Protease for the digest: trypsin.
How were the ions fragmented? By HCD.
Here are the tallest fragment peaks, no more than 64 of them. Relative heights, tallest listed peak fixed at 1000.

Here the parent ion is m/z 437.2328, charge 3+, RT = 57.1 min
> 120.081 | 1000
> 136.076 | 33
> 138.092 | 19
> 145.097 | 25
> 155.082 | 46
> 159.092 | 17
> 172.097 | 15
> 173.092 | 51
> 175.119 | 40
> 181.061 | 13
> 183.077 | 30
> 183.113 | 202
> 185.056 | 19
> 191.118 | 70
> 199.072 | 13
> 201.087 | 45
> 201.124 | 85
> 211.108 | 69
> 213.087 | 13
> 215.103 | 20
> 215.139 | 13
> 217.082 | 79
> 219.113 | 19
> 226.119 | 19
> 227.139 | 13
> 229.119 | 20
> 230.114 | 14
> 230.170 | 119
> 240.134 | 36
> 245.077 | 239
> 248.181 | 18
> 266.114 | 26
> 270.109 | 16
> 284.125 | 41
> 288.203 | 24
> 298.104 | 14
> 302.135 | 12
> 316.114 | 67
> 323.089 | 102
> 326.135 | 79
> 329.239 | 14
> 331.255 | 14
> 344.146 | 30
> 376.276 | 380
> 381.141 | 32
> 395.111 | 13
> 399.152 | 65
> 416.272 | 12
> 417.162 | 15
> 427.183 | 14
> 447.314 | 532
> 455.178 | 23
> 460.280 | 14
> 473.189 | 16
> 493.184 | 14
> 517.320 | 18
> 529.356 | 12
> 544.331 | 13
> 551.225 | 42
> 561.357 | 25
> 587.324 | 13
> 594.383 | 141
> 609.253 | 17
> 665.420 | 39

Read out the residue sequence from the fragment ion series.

Taking the precursor at m/z 437.2328 with its charge of 3+, we get a neutral mass of 1308.677 Da.

Beginning at water plus a proton (19.018), read the y ions from the C-terminus:
y1 376.276: +357.258 = K(+229.16)
y2 447.314: +71.038 = A
y3 594.383: +147.069 = F
y4 665.420: +71.037 = A
The whole peptide (MH+) lies 644.26 above the last y ion, matching an unread stretch

For the b series, read from the N-terminus and start from a proton (1.007):
b2 229.119: +228.112 = a gap, perhaps D + L/I, or E + V, or M + P
b3 344.146: +115.027 = D
b4 473.189: +129.043 = E

The complement of y 665.420 lies 172.08 from b 473.189: a gap, perhaps A + T

These steps get as far as (228.112 Da)DE(172.08 Da)AFAK[+229.1629], leaving the gaps open.

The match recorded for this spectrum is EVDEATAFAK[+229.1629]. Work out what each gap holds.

EV accounts for the 228.112 gap (calc. 228.111).
AT accounts for the 172.08 gap (calc. 172.085).
Calculated mass 1308.676 Da; observed 1308.677 Da.

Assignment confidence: confident
Peak identities: {"immonium F": 120.081, "int(AT-CO)": 145.097, "int(AT-H2O)": 155.082, "int(AT)": 173.092, "int(EA-H2O)": 183.077, "int(AF-CO)": 191.118, "int(EA)": 201.087, "a2": 201.124, "b2-H2O": 211.108, "int(VD)": 215.103, "int(DE-CO)": 217.082, "int(AF)": 219.113, "b2": 229.119, "whole tag": 230.170, "int(DE)": 245.077, "int(EAT-H2O)": 284.125, "int(DEA-H2O)": 298.104, "int(EAT)": 302.135, "int(DEA)": 316.114, "b3-H2O": 326.135, "b3": 344.146, "y1": 376.276, "int(DEAT)": 417.162, "y2": 447.314, "b4-H2O": 455.178, "b4": 473.189, "y3": 594.383, "y4": 665.420}